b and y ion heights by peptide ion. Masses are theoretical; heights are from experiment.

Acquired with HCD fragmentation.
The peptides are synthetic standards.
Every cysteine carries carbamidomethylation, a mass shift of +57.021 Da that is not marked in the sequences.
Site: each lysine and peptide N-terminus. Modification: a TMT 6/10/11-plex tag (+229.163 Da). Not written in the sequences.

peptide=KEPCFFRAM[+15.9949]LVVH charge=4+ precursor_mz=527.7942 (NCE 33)
156.077 100 y1
255.145 10 y2
294.218 3 b1 2+
354.214 1 y3
358.739 15 b2 2+
407.265 1 b3 2+
475.269 3 b7 3+
487.281 6 b4 2+
494.773 2 y8 2+
498.948 2 b8 3+
547.960 7 b9 3+
560.815 5 b5 2+
585.654 10 b10 3+
618.677 22 b11 3+
634.349 2 b6 2+
651.700 15 b12 3+
877.978 2 b10 2+
927.512 3 b11 2+

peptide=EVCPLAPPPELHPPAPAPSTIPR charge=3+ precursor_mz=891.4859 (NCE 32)
175.119 2 y1
272.172 4 y2
335.698 2 y6 2+
359.213 9 b1
385.256 1 y3
419.743 6 y8 2+
455.261 2 y9 2+
458.281 10 b2
503.788 4 y10 2+
552.314 85 y11 2+
618.312 27 b3
620.844 5 y12 2+
670.388 6 y6
677.385 1 y13 2+
715.365 3 b4
741.425 2 y7
785.418 10 b12 2+
790.433 2 y15 2+
828.449 24 b5
833.945 2 b13 2+
838.478 15 y8
838.960 7 y16 2+
887.486 19 y17 2+
899.486 100 b6
909.515 5 y9
917.990 1 b15 2+
923.005 2 y18 2+
996.539 5 b7
1006.568 24 y10
1028.073 1 y20 2+
1103.621 71 y11
1240.680 4 y12
1319.687 3 b10
1353.764 1 y13
1432.771 5 b11
1569.830 3 b12
1579.859 2 y15
1676.912 2 y16
1773.965 2 y17

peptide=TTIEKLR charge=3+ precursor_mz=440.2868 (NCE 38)
175.119 100 y1
288.203 6 y2
323.234 27 y3 2+
331.218 15 b1
432.266 43 b2
444.297 7 y5 2+
494.821 23 y6 2+
516.329 82 b5 2+
545.350 55 b3
572.871 37 b6 2+
674.392 26 b4
774.503 3 y4

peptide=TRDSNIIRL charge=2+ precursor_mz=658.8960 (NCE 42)
288.203 5 y2
331.218 2 b1
401.287 3 y3
402.214 13 b5 2+
458.756 9 b6 2+
487.319 4 b2
493.791 1 y8 2+
514.371 1 y4
515.298 8 b7 2+
593.349 13 b8 2+
602.346 100 b3
689.378 1 b4
715.446 12 y6
803.421 6 b5
830.473 3 y7
916.505 5 b6
1029.589 6 b7

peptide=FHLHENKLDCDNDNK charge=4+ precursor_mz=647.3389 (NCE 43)
257.652 7 b2 2+
314.194 1 b3 2+
376.276 28 y1
377.239 68 b1
382.724 10 b4 2+
447.245 9 b5 2+
455.599 6 b7 3+
490.319 31 y2
493.294 1 b8 3+
504.267 9 b6 2+
514.298 100 b2
531.636 5 b9 3+
605.346 9 y3
627.382 37 b3
682.896 1 b7 2+
719.389 7 y4
739.438 1 b8 2+
764.440 3 b4
796.951 1 b9 2+
834.415 2 y5
847.433 1 y10 2+
893.483 1 b5
994.446 2 y6
1007.526 1 b6
1109.473 1 y7

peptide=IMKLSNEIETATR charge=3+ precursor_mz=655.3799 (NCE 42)
175.119 100 y1
276.167 11 y2
343.254 64 b1
347.204 13 y3
416.280 33 b3 2+
448.251 56 y4
472.822 17 b4 2+
474.295 24 b2
516.338 17 b5 2+
573.359 37 b6 2+
577.294 18 y5
637.881 81 b7 2+
690.378 25 y6
694.423 19 b8 2+
745.922 7 y11 2+
758.944 17 b9 2+
809.468 5 b10 2+
811.443 9 y12 2+
819.421 7 y7
895.510 8 b12 2+
933.464 10 y8
1020.496 17 y9
1133.580 12 y10
1274.754 2 b7

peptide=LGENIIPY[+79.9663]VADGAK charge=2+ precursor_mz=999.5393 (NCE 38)
343.254 40 b1
376.276 68 y1
400.276 14 b2
447.313 9 y2
504.334 100 y3
529.318 23 b3
565.278 5 y8 2+
619.361 13 y4
643.361 67 b4
690.398 15 y5
756.445 79 b5
789.467 8 y6
869.529 70 b6
1129.549 39 y8
1242.633 8 y9
1655.824 4 y13

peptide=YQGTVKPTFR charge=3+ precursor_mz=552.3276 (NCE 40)
175.119 84 y1
322.187 12 y2
393.234 40 b1
423.235 4 y3
439.276 7 y5 2+
488.811 7 y6 2+
520.288 55 y4
521.292 39 b2
539.335 5 y7 2+
567.845 23 y8 2+
568.347 100 b6 2+
578.314 19 b3
616.874 2 b7 2+
631.875 37 y9 2+
667.398 15 b8 2+
679.361 36 b4
740.932 24 b9 2+
778.430 25 b5
877.546 11 y5
976.614 8 y6
1077.662 6 y7
1134.683 22 y8
1135.688 13 b6
1262.742 8 y9

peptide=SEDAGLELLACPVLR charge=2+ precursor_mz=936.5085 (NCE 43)
175.119 72 y1
288.203 13 y2
317.202 33 b1
446.245 22 b2
484.324 26 y4
561.272 100 b3
632.309 20 b4
644.355 12 y5
689.330 52 b5
715.392 13 y6
802.414 37 b6
828.476 9 y7
931.457 88 b7
941.560 23 y8
1044.541 35 b8
1070.603 8 y9
1157.625 10 b9
1183.687 4 y10
1228.662 8 b10
1240.708 17 y11
1311.745 33 y12

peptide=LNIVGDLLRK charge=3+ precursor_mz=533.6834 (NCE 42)
266.692 3 y2 2+
323.234 4 y3 2+
343.254 22 b1
376.276 46 y1
379.776 100 y4 2+
437.290 3 y5 2+
457.297 59 b2
465.800 3 y6 2+
532.377 3 y2
570.381 51 b3
571.877 8 y8 2+
612.387 6 b9 2+
628.898 26 y9 2+
645.461 2 y3
669.450 11 b4
726.471 6 b5
758.545 6 y4
841.498 55 b6
873.572 2 y5
930.593 13 y6
954.582 8 b7
1029.662 11 y7
1067.666 3 b8
1142.746 3 y8
1256.789 2 y9

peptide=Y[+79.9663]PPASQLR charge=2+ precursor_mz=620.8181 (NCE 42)
175.119 69 y1
288.203 12 y2
336.195 4 y6 2+
384.722 7 y7 2+
416.262 7 y3
473.200 100 b1
503.294 17 y4
570.253 16 b2
574.331 5 y5
667.305 2 b3
671.383 17 y6
738.343 16 b4
768.436 76 y7
825.375 5 b5
953.433 5 b6
1066.517 5 b7

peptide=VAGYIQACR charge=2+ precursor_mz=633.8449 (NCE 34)
175.119 65 y1
329.239 92 b1
335.150 8 y2
400.276 42 b2
406.187 12 y3
457.297 28 b3
534.245 13 y4
620.361 97 b4
647.329 16 y5
733.445 61 b5
810.393 9 y6
861.503 46 b6
867.414 45 y7
932.540 26 b7
938.451 100 y8

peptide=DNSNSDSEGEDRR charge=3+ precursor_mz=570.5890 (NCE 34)
166.114 100 y2 2+
175.119 19 y1
223.627 17 y3 2+
316.659 35 y5 2+
331.220 11 y2
345.197 8 b1
381.180 2 y6 2+
424.696 78 y7 2+
446.247 1 y3
459.240 11 b2
482.210 3 y8 2+
525.726 3 y9 2+
546.272 13 b3
626.263 4 y11 2+
632.311 7 y5
660.315 16 b4
683.285 18 y12 2+
747.347 5 b5
768.324 10 b12 2+
848.386 4 y7
862.374 51 b6
949.406 6 b7
1050.445 2 y9
1078.449 9 b8
1264.513 4 b10
1379.540 22 b11

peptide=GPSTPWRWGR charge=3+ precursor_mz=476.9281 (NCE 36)
175.119 85 y1
232.140 16 y2
287.192 49 b1
287.664 5 y4 2+
384.244 3 b2
418.220 59 y3
429.230 27 y6 2+
471.276 90 b3
479.754 9 y7 2+
506.282 18 b7 2+
523.270 5 y8 2+
571.796 28 y9 2+
572.324 100 b4
574.321 8 y4
627.833 32 b9 2+
760.400 3 y5
855.456 9 b6
857.453 13 y6